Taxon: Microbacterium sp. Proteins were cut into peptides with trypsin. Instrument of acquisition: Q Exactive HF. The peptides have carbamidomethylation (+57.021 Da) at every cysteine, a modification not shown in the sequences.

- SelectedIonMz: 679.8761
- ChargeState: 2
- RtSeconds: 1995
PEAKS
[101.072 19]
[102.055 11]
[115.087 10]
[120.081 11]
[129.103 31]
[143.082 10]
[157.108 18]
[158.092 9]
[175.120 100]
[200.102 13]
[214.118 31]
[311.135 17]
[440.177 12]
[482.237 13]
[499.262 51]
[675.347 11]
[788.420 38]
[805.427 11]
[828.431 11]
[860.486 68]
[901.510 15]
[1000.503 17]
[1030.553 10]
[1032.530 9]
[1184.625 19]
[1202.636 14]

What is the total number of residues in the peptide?
Number of residues: 13.

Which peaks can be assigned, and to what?
mz,ion
175.120,y1
860.486,y8
1032.530,y10
1202.636,y12
499.262,b5
1000.503,b10
1184.625,b12
157.108,y1-H2O
158.092,y1-NH3
482.237,b5-NH3
102.055,imm(E)

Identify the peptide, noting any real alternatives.
RGIGDVTETAIAR
Match confidence: 99%